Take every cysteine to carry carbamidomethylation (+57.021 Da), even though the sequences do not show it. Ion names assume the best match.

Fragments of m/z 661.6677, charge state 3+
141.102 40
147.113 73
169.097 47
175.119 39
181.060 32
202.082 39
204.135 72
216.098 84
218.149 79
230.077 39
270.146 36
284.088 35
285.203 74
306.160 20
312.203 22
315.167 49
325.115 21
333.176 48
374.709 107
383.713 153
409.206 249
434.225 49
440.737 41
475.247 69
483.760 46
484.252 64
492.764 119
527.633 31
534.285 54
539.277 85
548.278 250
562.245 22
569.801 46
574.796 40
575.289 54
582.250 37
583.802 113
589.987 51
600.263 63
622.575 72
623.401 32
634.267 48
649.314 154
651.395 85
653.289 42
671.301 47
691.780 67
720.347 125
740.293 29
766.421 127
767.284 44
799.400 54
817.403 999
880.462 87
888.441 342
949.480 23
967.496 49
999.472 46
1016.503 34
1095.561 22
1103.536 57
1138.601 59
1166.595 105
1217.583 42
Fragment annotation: 141.10 -> int. AP-CO, 147.11 -> y(1)+, 169.10 -> int. AP, 202.08 -> int. NS, 216.10 -> int. SQ, 218.15 -> y(2)+, 230.08 -> int. N[+0.9840]N, 270.15 -> int. PTA, 285.20 -> b(2)+, 374.71 -> b(7)-H2O++, 383.71 -> b(7)++, 409.21 -> y(8)++, 434.23 -> y(4)+, 440.74 -> b(8)++, 475.25 -> b(9)-H2O++, 484.25 -> b(9)++, 539.28 -> b(10)-H2O++, 574.80 -> b(11)-H2O++, 575.29 -> b(11)-NH3++, 583.80 -> b(11)++, 600.26 -> int. PATNSE, 623.40 -> a(6)+, 649.31 -> y(6)+, 651.40 -> b(6)+, 720.35 -> y(7)+, 766.42 -> b(7)+, 799.40 -> y(8)-H2O+, 817.40 -> y(8)+, 880.46 -> b(8)+, 888.44 -> y(9)+, 949.48 -> b(9)-H2O+, 967.50 -> b(9)+, 999.47 -> y(10)-NH3+, 1016.50 -> y(10)+, 1095.56 -> b(10)+, 1103.54 -> y(11)+, 1138.60 -> a(11)+, 1166.60 -> b(11)+, 1217.58 -> y(12)+
Putative peptide: RKPPTAN[+0.9840]NSQAPATNSEAK
Reliability: 99%
Close rivals: none found
Molecular formula: C81H135N27O31 | Matched intensity: 75% | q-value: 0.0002 | Taxon: Mus musculus | Observed mass: 1981.981 Da | Stretches of unproven order: R1-K2, P3-A6, T14-N15, S16-E17

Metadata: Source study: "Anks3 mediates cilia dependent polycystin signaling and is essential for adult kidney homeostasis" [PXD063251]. The sample material stems from Mus musculus. Enzymatic digestion was performed using trypsin. Tandem mass spectra were obtained on Q Exactive Plus.